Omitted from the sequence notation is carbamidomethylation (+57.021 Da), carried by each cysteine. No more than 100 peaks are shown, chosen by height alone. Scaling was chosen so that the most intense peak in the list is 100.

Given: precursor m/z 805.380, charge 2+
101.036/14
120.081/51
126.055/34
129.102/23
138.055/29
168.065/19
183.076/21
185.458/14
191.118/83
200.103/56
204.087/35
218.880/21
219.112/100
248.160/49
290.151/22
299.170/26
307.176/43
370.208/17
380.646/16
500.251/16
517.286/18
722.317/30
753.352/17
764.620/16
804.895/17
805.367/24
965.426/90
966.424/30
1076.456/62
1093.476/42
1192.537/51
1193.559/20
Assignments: y2 (248.160), y6 (722.317), y8 (965.426), y9 (1093.476), y10 (1192.537), b2 (219.112), b3 (290.151), b5 (517.286), y1-H2O (129.102), y9-NH3 (1076.456), b5-NH3 (500.251), a2 (191.118), int. AQ (200.103), int. AQV (299.170), immonium F (120.081), y8 iso1 (966.424)
Proposed peptide: AFAQVQGWETEDTK - firm, 99%
PTMs: none | Share of listed intensity explained: 68% | Bond coverage: 7 of 13 | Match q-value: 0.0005 | Order not shown by the fragments: A1-F2, G7-W8, E9-D12, T13-K14

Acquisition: The sample originates from Physcomitrium patens. Conditions of this sample: material: protonema; treatment: low light; mixed genotypes: wild type background (plastid roGFP2 sensor line) and gr1 knockout. Digestion: trypsin. These are HCD spectra acquired on Q Exactive.